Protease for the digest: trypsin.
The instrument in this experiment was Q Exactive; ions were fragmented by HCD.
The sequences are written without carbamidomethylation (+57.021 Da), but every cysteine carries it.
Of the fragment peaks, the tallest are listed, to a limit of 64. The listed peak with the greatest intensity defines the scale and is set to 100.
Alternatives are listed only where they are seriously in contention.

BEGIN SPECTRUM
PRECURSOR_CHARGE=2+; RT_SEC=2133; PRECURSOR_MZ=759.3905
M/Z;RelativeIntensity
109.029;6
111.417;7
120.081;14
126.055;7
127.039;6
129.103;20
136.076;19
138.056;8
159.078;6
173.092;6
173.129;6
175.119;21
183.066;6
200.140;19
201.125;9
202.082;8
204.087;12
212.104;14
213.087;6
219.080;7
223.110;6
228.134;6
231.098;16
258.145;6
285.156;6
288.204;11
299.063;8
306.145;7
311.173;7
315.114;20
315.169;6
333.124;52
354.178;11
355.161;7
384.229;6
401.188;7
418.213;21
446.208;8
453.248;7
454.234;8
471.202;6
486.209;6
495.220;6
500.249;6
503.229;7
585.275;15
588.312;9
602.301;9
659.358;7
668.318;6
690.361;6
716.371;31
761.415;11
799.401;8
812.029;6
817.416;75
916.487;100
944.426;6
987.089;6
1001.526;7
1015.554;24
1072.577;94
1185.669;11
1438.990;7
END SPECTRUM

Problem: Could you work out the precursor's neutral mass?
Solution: 1516.766 Da, where the mass equals 2 times (m/z − 1.00728).

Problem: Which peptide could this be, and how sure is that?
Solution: {"MSNIGVVTGANGEIR": "99%"}

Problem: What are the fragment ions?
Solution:
- y9, 916.487
- y11, 1072.577
- y8, 817.416
- b3, 333.124
- y7, 716.371
- y10, 1015.554
- y1, 175.119
- a4, 418.213
- b3-H2O, 315.114
- int NI-CO, 200.140
- b6-NH3, 585.275
- y12, 1185.669
- y2, 288.204
- y5, 588.312
- int VT, 201.125
- b6, 602.301
- b4, 446.208
- y8-H2O, 799.401
- int SN, 202.082
- b5, 503.229
- b2, 219.080
- int TG, 159.078
- int SNI, 315.169
- int VT-CO, 173.129
- int NI, 228.134
- int VTG, 258.145
- int NIG, 285.156